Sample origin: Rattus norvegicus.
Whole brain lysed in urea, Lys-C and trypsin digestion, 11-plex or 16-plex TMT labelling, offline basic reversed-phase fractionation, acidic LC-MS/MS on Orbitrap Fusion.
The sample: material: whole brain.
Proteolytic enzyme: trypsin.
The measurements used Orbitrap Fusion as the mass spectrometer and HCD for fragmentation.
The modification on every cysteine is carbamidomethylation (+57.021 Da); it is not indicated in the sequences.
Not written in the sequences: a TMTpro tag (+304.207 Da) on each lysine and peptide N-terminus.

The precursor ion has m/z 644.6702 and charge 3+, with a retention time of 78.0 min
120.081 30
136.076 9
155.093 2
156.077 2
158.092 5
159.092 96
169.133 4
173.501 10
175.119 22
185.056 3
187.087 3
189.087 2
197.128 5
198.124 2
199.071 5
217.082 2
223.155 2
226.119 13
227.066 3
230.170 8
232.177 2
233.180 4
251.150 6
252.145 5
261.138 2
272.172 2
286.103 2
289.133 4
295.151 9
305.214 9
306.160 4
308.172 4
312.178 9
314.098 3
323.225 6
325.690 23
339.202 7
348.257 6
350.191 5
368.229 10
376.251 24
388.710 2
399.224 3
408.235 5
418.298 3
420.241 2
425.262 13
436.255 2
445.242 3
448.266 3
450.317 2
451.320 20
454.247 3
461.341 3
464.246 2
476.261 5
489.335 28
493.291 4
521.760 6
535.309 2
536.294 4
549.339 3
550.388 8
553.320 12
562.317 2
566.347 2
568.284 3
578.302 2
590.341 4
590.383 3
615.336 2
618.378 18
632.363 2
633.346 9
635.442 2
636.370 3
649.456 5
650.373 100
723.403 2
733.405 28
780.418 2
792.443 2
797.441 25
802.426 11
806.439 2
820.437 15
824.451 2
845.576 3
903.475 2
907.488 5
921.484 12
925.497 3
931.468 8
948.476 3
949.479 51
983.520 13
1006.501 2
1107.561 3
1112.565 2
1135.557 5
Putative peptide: ALEDSEWFPQLHR, probability 99%
Chemical formula: C82[13C]7H131N21[15N]2O25
Calculated monoisotopic mass: 1930.9862 Da
Precursor mass error: +1.3 ppm
Bond coverage: 12 of 12
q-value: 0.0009
From protein: SET binding factor 2 (Sbf2, A0A8I6A009)
Neutral mass: 1930.989 Da
Order taken from the database: none
Peak assignments:
120.08 Imm-F
158.09 y1-NH3
159.09 Imm-W
175.12 y1
189.09 internal SE-CO
198.12 internal PQ-CO
199.07 internal SE-H2O
217.08 internal SE
223.16 internal LH-CO
226.12 internal PQ
251.15 internal LH
295.15 y2-NH3
305.21 tag ion
312.18 y2
325.69 y5²⁺
339.20 internal PQL
348.26 a1
376.25 b1
399.22 y6²⁺
408.24 y3-NH3
425.26 y3
461.34 a2
476.26 internal PQLH
489.34 b2
535.31 y4-H2O
536.29 y4-NH3
553.32 y4
590.38 a3
618.38 b3
633.35 y5-NH3
650.37 y5
733.41 b4
780.42 y6-NH3
792.44 a5
797.44 y6
802.43 b5-H2O
820.44 b5
921.48 a6
931.47 b6-H2O
949.48 b6
983.52 y7
1107.56 a7
1112.57 y8
1135.56 b7